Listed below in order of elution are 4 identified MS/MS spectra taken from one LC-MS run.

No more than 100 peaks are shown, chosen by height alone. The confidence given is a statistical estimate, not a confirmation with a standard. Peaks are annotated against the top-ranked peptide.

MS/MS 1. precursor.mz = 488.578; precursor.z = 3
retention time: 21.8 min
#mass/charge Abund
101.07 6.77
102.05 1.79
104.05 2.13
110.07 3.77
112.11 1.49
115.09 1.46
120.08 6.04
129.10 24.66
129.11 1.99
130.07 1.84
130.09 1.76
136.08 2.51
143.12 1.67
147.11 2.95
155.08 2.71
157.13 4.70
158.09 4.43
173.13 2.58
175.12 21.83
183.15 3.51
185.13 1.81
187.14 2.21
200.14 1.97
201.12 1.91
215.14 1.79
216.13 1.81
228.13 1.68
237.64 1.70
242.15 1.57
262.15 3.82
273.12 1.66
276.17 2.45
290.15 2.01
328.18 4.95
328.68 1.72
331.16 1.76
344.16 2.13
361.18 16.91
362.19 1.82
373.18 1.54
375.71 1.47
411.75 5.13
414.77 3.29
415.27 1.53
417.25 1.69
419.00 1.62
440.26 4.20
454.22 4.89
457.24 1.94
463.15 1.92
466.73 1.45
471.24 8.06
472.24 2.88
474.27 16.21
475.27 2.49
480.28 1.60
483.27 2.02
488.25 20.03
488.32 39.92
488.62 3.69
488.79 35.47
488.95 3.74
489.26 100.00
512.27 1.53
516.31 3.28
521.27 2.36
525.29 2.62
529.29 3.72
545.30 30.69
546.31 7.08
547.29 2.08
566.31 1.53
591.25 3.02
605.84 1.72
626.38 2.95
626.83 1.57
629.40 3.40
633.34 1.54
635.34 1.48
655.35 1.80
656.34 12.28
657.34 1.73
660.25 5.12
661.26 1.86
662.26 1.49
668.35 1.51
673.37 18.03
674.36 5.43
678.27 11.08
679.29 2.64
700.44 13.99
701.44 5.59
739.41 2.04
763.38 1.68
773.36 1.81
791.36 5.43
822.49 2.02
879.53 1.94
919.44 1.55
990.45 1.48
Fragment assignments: 175.12 y1; 290.15 y2; 361.18 y3; 474.27 y4; 237.64 y4++; 545.30 y5; 673.37 y6; 216.13 b2; 331.16 b3; 591.25 b5; 678.27 b6; 791.36 b7; 990.45 b9; 158.09 y1-NH3; 273.12 y2-NH3; 344.16 y3-NH3; 457.24 y4-NH3; 655.35 y6-H2O; 656.34 y6-NH3; 328.18 y6-H2O++; 773.36 b7-H2O; 157.13 int. AI-CO; 173.13 int. SI-CO; 185.13 int. AI; 201.12 int. SI; 242.15 int. IQ; 463.15 int. DMES; 101.07 imm Q; 102.05 imm E; 104.05 imm M; 129.11 imm R; 328.68 y6-H2O++ isotope; 362.19 y3 isotope; 475.27 y4 isotope; 546.31 y5 isotope; 657.34 y6-NH3 isotope
Possible peptides:
* SKDMESIQAIADR: secure
Protein: Uncharacterized protein (Amuc_1229, B2URG9)
Measured neutral mass: 1462.712 Da
Probable co-eluting peptide: FKALVLER, 2+, precursor 488.30. Ions: 276.17 b2; 417.25 y3; 516.31 y4; 629.40 y5; 700.44 y6

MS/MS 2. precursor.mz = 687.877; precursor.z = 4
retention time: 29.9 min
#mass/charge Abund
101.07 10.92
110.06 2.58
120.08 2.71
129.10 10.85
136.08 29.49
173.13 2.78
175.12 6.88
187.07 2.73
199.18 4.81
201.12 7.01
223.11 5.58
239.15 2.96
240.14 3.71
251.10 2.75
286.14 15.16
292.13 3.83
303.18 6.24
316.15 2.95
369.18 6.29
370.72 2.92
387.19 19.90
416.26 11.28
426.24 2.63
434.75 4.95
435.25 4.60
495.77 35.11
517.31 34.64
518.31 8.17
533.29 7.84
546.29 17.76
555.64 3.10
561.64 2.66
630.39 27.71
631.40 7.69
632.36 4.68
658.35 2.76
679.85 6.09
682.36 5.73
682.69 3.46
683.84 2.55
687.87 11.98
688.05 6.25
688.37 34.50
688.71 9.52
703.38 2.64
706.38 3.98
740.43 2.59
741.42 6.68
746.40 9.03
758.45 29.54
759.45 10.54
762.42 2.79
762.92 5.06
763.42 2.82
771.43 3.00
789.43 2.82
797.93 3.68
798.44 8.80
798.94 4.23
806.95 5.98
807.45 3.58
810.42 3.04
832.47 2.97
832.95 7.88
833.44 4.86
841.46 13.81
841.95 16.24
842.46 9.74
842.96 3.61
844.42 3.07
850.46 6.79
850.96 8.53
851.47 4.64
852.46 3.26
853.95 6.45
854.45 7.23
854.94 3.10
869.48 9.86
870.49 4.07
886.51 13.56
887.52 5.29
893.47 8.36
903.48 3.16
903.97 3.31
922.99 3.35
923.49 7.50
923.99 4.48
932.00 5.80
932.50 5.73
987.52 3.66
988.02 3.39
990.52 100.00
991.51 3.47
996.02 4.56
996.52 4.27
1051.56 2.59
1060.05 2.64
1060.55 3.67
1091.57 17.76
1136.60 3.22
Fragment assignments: 175.12 y1; 303.18 y2; 416.26 y3; 517.31 y4; 630.39 y5; 758.45 y6; 886.51 y7; 1136.60 y9; 771.43 b13++; 806.95 b14++; 850.46 b15++; 932.00 b16++; 996.02 b17++; 1060.05 b18++; 741.42 y6-NH3; 370.72 y6-H2O++; 869.48 y7-NH3; 434.75 y7-H2O++; 239.15 b2-H2O; 240.14 b2-NH3; 120.08 b2-H2O++; 369.18 b3-NH3; 706.38 b12-NH3++; 762.42 b13-H2O++; 762.92 b13-NH3++; 798.44 b14-NH3++; 841.46 b15-H2O++; 841.95 b15-NH3++; 922.99 b16-H2O++; 923.49 b16-NH3++; 987.52 b17-NH3++; 101.07 a1; 223.11 int. SY-CO; 251.10 int. SY; 292.13 int. YQ; 316.15 int. LDS; 136.08 imm Y; 435.25 y7-H2O++ isotope; 518.31 y4 isotope; 631.40 y5 isotope; 759.45 y6 isotope; 763.42 b13-NH3++ isotope; 798.94 b14-NH3++ isotope; 807.45 b14++ isotope; 842.46 b15-NH3++ isotope; 842.96 b15-NH3++ 2nd isotope; 850.96 b15++ isotope; 851.47 b15++ 2nd isotope; 870.49 y7-NH3 isotope; 887.52 y7 isotope; 923.99 b16-NH3++ isotope; 932.50 b16++ isotope; 988.02 b17-NH3++ isotope; 996.52 b17++ isotope; 1060.55 b18++ isotope
Possible peptides:
* QKEQELKKLDSTLASYQQLTLQR: probable
Protein: Cell division protein FtsA (Amuc_1101, B2UR42)
Measured neutral mass: 2747.479 Da
Probable co-eluting peptide: ADVTPFNVGDTIK, 2+, precursor 688.86. Ions: 187.07 b2; 286.14 b3; 387.19 b4; 533.29 y5; 632.36 y6; 746.40 y7; 844.42 b8; 893.47 y8; 990.52 y9; 1091.57 y10

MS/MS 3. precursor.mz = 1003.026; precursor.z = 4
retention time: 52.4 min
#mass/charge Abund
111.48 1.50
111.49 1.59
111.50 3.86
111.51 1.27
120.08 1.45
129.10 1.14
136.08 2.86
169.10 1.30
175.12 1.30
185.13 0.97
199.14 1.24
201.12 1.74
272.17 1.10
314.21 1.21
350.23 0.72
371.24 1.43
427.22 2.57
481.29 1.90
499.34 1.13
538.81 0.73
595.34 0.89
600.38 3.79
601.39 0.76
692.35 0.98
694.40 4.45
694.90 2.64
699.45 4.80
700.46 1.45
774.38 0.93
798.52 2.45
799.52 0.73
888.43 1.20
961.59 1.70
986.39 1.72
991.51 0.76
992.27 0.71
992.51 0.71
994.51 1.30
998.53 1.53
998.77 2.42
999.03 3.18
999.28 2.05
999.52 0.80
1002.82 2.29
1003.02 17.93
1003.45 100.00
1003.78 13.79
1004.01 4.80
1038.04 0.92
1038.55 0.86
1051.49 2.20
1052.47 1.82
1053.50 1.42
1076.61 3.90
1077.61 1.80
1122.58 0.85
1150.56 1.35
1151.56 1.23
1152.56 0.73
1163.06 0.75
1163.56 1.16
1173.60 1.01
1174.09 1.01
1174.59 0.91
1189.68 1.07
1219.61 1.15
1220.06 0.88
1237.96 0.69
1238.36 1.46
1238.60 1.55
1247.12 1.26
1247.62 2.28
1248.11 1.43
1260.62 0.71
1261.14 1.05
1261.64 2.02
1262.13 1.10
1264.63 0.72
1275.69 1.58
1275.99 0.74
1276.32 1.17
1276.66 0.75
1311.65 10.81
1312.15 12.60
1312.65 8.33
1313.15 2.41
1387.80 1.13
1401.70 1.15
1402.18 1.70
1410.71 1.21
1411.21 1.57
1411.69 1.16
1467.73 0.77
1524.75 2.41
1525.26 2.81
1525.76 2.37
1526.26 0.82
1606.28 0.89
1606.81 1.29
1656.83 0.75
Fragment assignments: 175.12 y1; 272.17 y2; 371.24 y3; 499.34 y4; 600.38 y5; 699.45 y6; 350.23 y6++; 798.52 y7; 961.59 y8; 481.29 y8++; 1076.61 y9; 538.81 y9++; 1189.68 y10; 595.34 y10++; 1387.80 y12; 694.40 y12++; 1237.96 y32+++; 185.13 b2; 1038.04 b18++; 1173.60 b21++; 1247.12 b22++; 1311.65 b23++; 1410.71 b25++; 1524.75 b27++; 1606.28 b28++; 1238.60 b22-NH3++; 1401.70 b25-H2O++; 1402.18 b25-NH3++; 998.53 prec-H2O++++; 998.77 prec-NH3++++; 1003.02 prec++++; 169.10 int. PA; 199.14 int. VV; 201.12 int. VT; 427.22 int. PTID; 120.08 imm F; 136.08 imm Y; 601.39 y5 isotope; 694.90 y12++ isotope; 700.46 y6 isotope; 799.52 y7 isotope; 999.03 prec-NH3++++ isotope; 999.28 prec-NH3++++ 2nd isotope; 1038.55 b18++ isotope; 1077.61 y9 isotope; 1174.09 b21++ isotope; 1174.59 b21++ 2nd isotope; 1247.62 b22++ isotope; 1312.15 b23++ isotope; 1312.65 b23++ 2nd isotope; 1313.15 b23++ 3rd isotope; 1411.21 b25++ isotope; 1525.26 b27++ isotope; 1525.76 b27++ 2nd isotope; 1526.26 b27++ 3rd isotope
Possible peptides:
* LAIGYTLDELRNDITRETPACFEPTIDYVVTKVPR: secure
Protein: Carbamoyl phosphate synthase large chain (carB, B2URJ1)
Measured neutral mass: 4008.075 Da

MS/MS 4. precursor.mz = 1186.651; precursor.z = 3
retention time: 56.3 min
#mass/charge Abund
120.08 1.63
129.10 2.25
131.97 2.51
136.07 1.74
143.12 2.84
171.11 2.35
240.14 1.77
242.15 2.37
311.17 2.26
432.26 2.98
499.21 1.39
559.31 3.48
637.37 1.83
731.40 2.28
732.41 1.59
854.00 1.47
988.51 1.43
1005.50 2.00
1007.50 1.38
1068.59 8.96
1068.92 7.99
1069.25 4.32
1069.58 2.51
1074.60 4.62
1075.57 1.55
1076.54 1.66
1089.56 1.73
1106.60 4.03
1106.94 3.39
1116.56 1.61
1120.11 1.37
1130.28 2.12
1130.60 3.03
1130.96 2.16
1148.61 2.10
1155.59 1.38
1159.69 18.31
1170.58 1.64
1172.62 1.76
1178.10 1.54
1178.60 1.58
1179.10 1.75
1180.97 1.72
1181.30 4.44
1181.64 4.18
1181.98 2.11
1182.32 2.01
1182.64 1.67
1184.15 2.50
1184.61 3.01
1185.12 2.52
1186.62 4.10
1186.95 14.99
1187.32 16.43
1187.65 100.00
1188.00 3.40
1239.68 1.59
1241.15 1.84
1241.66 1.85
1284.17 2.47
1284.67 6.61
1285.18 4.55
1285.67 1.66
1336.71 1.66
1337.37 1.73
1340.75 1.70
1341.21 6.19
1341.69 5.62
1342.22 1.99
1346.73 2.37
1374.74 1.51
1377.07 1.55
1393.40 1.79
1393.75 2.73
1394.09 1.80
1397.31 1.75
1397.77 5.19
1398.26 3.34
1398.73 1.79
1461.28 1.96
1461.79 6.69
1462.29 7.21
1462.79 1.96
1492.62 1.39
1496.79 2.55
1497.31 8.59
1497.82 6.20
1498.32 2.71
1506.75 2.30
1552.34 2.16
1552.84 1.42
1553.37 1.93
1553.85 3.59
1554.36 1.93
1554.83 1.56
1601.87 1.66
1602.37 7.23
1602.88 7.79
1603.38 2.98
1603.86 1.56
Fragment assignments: 432.26 y4; 731.40 y7; 988.51 y10; 1089.56 y11; 1284.17 y24++; 1461.28 y27++; 1496.79 y28++; 1553.37 y29++; 1601.87 y30++; 171.11 b2; 242.15 b3; 637.37 b7; 1497.31 b29-H2O++; 1554.83 b30-H2O++; 143.12 a2; 136.07 imm Y; 732.41 y7 isotope; 1284.67 y24++ isotope; 1285.18 y24++ 2nd isotope; 1285.67 y24++ 3rd isotope; 1497.82 b29-H2O++ isotope; 1498.32 b29-H2O++ 2nd isotope
Possible peptides:
* GIANPIAQILSLSMLLRYSLGEKTAADAIDSAVR: probable
Protein: 3-isopropylmalate dehydrogenase (leuB, B2UQ84)
Measured neutral mass: 3556.931 Da

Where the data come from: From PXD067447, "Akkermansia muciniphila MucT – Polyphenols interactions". Source organism: Akkermansia muciniphila ATCC BAA-835. Sample conditions: strain: MucT (ATCC BAA-835); material: cells; medium: basal medium; treatment: vehicle control; time: 12 h. Cleavage enzyme: trypsin. MS/MS on Orbitrap Exploris 480, fragmentation by HCD.